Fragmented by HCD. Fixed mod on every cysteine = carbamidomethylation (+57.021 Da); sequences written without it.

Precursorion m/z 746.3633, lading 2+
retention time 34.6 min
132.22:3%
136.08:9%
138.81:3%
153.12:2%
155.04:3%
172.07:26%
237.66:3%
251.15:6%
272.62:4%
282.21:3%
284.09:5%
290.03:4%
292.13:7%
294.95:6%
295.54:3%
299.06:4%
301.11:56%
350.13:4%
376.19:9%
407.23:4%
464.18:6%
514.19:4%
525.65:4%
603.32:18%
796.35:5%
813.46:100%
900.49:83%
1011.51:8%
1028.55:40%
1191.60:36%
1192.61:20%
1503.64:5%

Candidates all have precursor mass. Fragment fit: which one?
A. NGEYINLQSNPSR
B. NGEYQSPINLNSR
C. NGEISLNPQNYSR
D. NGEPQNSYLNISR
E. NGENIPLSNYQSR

The peptide is NGEYQSPINLNSR (B).

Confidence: 0.99
Annotation: {"136.08": "imm(Y)", "155.04": "b2-NH3", "172.07": "b2", "284.09": "b3-NH3", "292.13": "int YQ", "301.11": "b3", "350.13": "int GEY", "376.19": "y3", "407.23": "y7++", "464.18": "b4", "603.32": "y5", "813.46": "y7", "900.49": "y8", "1011.51": "y9-NH3", "1028.55": "y9", "1191.60": "y10"}